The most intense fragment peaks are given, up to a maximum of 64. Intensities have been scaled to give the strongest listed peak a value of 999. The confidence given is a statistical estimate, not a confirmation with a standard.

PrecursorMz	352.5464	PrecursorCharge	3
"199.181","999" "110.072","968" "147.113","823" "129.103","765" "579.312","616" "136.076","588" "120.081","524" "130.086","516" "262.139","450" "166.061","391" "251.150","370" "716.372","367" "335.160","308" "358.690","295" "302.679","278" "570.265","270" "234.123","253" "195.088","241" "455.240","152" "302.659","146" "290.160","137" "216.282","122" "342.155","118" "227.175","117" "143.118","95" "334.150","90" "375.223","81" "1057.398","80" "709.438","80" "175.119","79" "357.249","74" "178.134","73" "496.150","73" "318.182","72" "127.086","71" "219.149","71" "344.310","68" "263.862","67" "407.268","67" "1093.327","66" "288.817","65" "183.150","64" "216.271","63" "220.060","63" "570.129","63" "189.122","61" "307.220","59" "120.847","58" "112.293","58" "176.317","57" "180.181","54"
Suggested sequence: IIIHGFIDK, probability 99%
Formula: C51H82N12O12; Precursor error: -0.1 ppm; Matched intensity: 65%; Bonds covered: 6 of 8; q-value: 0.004; Observed mass: 1054.617 Da
Marked peaks: [(199.181, "a2"), (110.072, "Imm-H"), (147.113, "y1"), (129.103, "y1-H2O"), (579.312, "y5"), (120.081, "Imm-F"), (130.086, "y1-NH3"), (262.139, "y2"), (251.150, "internal IH"), (716.372, "y6"), (358.690, "y6^2"), (195.088, "internal HG"), (455.240, "internal IHGF"), (290.160, "y5^2"), (342.155, "internal HGF"), (227.175, "b2"), (375.223, "y3"), (318.182, "internal GFI")]

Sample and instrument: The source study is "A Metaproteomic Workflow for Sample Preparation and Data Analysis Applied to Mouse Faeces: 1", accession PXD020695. The enzyme used for digestion was trypsin. Instrument: Q Exactive HF; fragmentation: HCD.